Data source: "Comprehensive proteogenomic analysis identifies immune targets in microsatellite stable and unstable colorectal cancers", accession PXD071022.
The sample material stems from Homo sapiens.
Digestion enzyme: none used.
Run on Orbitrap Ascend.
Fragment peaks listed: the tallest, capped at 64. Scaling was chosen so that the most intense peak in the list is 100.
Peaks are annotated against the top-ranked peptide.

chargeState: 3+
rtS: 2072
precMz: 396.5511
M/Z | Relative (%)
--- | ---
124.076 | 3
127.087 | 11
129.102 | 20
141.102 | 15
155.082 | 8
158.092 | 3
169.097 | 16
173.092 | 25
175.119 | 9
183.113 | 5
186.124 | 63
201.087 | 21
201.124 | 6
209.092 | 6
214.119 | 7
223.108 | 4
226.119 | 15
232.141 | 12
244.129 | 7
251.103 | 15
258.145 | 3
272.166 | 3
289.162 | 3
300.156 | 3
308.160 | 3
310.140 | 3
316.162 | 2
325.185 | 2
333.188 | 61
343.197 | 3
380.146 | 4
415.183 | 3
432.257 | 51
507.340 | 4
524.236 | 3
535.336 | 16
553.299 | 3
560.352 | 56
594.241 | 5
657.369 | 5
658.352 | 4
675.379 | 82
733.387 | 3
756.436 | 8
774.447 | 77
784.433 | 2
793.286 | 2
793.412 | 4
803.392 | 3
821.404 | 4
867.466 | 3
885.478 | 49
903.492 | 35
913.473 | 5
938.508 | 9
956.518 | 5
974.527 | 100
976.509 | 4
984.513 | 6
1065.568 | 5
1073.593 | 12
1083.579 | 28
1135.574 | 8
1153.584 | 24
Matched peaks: y(9) 974.527, y(6) 675.379, y(7) 774.447, a(2) 186.124, y(3) 333.188, y(5) 560.352, y(4) 432.257, y(8)-H2O 885.478, y(8) 903.492, int(AE-CO) 173.092, int(AE) 201.087, y(2) 232.141, y(10) 1073.593, y(1) 175.119, y(7)-H2O 756.436, int(DK) 244.129, b(2) 214.119, int(VT) 201.124, y(6)-H2O 657.369, int(VT-H2O) 183.113, y(6)-NH3 658.352, int(VDK) 343.197, y(1)-NH3 158.092, y(5)-NH3^2 272.166, int(AEVD) 415.183, int(VAE) 300.156, int(VTG) 258.145, y(3)-NH3 316.162
Assignment: NVAEVDKVTGR
Confidence in the match: very high, 99%
Molecular formula: C49H86N16O18
Calculated mass: 1186.6306 Da
Error: +0.7 ppm
Explained intensity: 73%
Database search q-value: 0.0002
Protein match: Small ribosomal subunit protein eS21 (RPS21, P63220)
Neutral mass: 1186.631 Da